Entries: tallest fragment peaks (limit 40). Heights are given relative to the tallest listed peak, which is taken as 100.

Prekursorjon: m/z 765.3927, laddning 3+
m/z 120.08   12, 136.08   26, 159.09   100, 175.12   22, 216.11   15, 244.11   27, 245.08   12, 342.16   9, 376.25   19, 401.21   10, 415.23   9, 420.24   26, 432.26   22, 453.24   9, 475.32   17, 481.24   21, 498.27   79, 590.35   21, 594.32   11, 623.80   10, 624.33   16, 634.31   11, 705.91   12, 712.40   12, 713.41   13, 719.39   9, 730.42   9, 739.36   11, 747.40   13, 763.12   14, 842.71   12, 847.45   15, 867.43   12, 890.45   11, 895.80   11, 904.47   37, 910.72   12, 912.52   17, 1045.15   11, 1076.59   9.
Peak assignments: 136.08 [imm(Y)]; 159.09 [imm(W)]; 175.12 [y1]; 216.11 [int. GW-CO]; 244.11 [int. GW]; 245.08 [int. DE]; 376.25 [b1]; 401.21 [y3]; 475.32 [b2]; 481.24 [y4-NH3]; 498.27 [y4]; 590.35 [b3]; 594.32 [y5-NH3]; 712.40 [y6]; 719.39 [b4]; 847.45 [b5]; 904.47 [b6]; 912.52 [y8]
Proposed sequence: [TMTpro]-AVDEQGWEYSITIPPER - 99%
Formula: C97[13C]7H157N23[15N]2O33 | Precursor error: +0.5 ppm | Explained intensity: 63% | Cleavages seen: 11 of 16 | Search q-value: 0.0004 | Species: Homo sapiens | Precursor neutral mass: 2293.156 Da | Order not fixed by the main ion series: W7-Y9, S10-I11, T12-I13, P15-E16

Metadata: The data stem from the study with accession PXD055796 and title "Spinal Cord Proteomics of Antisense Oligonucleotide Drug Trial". Organism: Homo sapiens. Digestion: trypsin. How were the spectra acquired? On Orbitrap Astral, using HCD.